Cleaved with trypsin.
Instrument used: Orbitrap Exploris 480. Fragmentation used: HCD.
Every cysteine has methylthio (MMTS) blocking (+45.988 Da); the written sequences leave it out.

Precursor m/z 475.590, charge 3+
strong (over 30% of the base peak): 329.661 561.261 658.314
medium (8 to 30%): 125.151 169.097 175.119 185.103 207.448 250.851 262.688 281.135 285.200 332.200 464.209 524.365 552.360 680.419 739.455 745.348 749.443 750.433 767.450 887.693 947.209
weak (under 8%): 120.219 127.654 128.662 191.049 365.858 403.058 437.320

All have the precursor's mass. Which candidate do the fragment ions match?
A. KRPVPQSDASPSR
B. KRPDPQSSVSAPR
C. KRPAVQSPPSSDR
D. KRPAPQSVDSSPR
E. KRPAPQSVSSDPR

C (KRPAVQSPPSSDR). b and y ions matched in the spectrum: 2 for A, 2 for B, 11 for C, 4 for D and 4 for E.

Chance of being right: 99%
Annotated peaks: 175.119 y1, 464.209 y4, 561.261 y5, 281.135 y5++, 658.314 y6, 329.661 y6++, 745.348 y7, 285.200 b2, 552.360 b5, 680.419 b6, 767.450 b7, 332.200 b6-NH3++, 749.443 b7-H2O, 524.365 a5, 739.455 a7, 169.097 internal PA